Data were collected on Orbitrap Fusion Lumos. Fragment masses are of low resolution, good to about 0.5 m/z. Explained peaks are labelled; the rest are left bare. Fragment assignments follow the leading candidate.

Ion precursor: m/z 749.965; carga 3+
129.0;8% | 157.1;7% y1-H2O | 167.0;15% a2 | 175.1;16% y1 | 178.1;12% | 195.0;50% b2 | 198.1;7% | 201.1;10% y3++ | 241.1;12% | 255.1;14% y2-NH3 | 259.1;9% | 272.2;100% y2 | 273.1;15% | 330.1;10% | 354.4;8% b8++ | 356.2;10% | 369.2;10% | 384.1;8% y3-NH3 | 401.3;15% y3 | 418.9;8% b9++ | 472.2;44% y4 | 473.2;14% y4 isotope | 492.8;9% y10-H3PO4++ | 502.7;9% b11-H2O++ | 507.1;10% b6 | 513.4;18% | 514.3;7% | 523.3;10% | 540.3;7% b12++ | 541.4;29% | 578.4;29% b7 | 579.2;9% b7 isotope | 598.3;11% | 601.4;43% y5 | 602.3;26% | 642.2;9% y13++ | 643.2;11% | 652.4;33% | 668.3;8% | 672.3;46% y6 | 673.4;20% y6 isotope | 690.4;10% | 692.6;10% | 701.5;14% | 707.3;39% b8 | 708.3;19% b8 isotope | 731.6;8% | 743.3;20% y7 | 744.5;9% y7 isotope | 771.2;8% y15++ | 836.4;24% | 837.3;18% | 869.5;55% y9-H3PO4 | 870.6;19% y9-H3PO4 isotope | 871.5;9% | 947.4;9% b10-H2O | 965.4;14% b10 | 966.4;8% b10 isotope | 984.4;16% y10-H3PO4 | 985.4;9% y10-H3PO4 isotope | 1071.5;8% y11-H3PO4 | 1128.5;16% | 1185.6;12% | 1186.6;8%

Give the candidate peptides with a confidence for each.
GHPSAGAEEEGGSDGS(ph)AAEAEPR
Confidence: 0.95
Close rivals: GHPSAGAEEEGGS(ph)DGSAAEAEPR, probability 0.05
The fragments leave the site open.

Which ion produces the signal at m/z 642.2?
The m/z 642.2 peak is y13++, meaning the last 13 residues (GGSDGSAAEAEPR), charge 2+.

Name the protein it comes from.
Eukaryotic translation initiation factor 3 subunit B (Eif3b, Q8JZQ9), residues 108 to 130.